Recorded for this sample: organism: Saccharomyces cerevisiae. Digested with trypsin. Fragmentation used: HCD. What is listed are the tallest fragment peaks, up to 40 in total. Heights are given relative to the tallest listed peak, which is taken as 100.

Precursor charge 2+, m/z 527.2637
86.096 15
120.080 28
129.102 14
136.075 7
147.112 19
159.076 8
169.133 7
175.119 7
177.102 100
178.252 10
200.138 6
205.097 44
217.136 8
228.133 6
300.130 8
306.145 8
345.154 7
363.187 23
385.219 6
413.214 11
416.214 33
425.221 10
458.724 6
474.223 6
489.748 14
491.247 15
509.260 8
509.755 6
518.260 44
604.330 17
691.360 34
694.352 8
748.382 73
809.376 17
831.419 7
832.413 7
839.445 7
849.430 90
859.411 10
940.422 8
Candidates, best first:
1. GFTGSLQSEK, probability 99%
Mods: none
Formula: C45H72N12O17
Theoretical neutral mass: 1052.5138 Da
Precursor mass error: -0.9 ppm
Explained intensity: 81%
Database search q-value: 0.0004
Precursor neutral mass: 1052.513 Da
Residues whose order the peaks leave open: G1-F2, S8-E9
Fragment assignments:
imm L/I: 86.096
imm F: 120.080
y1-H2O: 129.102
y1: 147.112
int TG: 159.076
a2: 177.102
b2: 205.097
b3: 306.145
b4-H2O: 345.154
y3: 363.187
y8-H2O^2: 416.214
y8^2: 425.221
y4-NH3: 474.223
y9-H2O^2: 489.748
y4: 491.247
prec-H2O^2: 518.260
y5: 604.330
y6: 691.360
y7: 748.382
y8-H2O: 831.419
y8-NH3: 832.413
y8: 849.430